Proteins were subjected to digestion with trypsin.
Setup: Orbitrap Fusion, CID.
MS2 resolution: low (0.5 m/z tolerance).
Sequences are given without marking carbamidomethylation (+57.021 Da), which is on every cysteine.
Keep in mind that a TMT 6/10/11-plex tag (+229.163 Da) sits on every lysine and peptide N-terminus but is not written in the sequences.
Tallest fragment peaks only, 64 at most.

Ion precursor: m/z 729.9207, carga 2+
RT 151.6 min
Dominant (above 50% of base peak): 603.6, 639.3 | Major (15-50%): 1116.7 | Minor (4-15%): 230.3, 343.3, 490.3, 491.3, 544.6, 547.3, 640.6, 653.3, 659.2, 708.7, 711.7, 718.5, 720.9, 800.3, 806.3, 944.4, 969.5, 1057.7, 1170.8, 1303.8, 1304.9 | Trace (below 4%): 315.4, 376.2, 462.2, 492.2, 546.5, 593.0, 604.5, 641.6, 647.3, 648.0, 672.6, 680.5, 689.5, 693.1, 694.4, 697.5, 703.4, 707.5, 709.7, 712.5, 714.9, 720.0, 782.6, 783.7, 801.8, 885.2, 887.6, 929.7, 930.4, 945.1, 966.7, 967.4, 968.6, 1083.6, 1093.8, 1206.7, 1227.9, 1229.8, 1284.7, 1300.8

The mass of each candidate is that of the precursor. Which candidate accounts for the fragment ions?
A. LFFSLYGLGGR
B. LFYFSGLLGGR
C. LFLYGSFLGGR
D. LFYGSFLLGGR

Candidate B. The number of matched b and y ions is 9 for A, 14 for B, 10 for C and 11 for D.

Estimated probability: 0.99
Interpreted peaks:
mz,ion
315.4,a1
343.3,b1
462.2,a2
490.3,b2
653.3,b3
659.2,y7
720.9,parent-H2O²⁺
782.6,b4-H2O
800.3,b4
806.3,y8
944.4,b6
969.5,y9
1057.7,b7
1116.7,y10
1170.8,b8
1227.9,b9
1284.7,b10